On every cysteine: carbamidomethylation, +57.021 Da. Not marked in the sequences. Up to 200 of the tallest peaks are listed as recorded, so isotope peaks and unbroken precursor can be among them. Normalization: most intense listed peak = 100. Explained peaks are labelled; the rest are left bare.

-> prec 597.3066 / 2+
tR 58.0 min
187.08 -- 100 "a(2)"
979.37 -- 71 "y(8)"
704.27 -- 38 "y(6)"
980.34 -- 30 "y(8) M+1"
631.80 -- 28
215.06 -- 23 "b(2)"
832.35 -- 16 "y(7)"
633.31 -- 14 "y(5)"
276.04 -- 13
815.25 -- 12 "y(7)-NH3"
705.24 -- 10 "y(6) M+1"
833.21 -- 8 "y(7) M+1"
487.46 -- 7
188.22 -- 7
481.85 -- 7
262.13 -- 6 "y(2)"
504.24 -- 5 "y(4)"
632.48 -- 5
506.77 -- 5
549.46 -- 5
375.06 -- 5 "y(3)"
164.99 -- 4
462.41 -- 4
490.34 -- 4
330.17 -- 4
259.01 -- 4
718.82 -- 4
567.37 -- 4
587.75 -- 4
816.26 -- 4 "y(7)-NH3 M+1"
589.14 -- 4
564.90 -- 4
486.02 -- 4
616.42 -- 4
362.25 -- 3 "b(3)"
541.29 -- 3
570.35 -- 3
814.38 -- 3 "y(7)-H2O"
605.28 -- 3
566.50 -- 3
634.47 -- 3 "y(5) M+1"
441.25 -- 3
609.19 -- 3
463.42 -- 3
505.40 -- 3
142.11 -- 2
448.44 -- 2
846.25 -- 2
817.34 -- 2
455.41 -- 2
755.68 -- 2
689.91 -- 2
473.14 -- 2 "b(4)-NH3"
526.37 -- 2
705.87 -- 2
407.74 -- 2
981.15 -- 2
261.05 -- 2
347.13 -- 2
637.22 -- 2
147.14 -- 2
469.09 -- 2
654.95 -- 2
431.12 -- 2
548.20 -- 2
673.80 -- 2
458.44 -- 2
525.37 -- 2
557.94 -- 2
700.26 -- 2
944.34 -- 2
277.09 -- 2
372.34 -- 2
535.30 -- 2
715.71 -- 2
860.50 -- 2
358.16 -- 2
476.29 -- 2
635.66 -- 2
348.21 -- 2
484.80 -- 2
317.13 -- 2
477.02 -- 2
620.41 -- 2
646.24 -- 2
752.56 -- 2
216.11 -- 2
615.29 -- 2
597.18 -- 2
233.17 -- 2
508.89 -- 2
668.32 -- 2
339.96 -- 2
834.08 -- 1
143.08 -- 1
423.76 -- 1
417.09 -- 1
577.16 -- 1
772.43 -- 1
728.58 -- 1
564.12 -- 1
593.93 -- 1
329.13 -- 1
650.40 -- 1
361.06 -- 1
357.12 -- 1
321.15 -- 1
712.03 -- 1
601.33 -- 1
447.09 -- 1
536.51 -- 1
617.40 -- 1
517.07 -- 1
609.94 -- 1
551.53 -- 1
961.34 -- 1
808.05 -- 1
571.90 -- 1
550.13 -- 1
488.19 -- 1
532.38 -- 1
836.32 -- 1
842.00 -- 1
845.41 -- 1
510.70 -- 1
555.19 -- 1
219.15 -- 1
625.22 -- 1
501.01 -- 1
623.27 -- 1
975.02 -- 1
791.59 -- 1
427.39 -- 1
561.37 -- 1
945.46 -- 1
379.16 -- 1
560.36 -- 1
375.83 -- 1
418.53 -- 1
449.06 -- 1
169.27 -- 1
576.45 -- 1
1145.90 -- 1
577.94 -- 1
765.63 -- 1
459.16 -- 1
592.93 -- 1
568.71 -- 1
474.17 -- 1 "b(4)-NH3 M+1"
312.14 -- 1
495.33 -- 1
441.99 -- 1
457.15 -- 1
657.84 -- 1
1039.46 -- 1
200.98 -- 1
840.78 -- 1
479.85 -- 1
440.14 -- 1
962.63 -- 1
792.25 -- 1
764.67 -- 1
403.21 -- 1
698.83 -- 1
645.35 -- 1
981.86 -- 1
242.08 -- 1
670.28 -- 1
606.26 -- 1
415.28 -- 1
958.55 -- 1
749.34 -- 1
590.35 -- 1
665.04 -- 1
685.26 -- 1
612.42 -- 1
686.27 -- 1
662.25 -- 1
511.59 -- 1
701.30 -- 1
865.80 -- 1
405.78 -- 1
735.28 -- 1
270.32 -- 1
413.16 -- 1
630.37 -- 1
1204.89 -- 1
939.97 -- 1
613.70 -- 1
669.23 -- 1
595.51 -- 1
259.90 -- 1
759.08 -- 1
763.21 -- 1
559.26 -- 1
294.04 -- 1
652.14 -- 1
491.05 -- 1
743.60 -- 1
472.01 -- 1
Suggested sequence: TIFQAEELDK
Probability correct: 99%
Formula: C53H84N12O19 | Precursor mass error: +0.9 ppm | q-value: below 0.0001

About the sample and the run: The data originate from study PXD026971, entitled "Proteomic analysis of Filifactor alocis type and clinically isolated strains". Organism of origin: Filifactor alocis. Recorded for this sample: material: cells; medium: fastidious anaerobe agar; time: 3 days; extract: tryptic digest (PreOmics iST). Proteins were proteolysed with trypsin. Instrument: Orbitrap Fusion; fragmentation: HCD. Expect fragment mass errors of up to 0.5 m/z.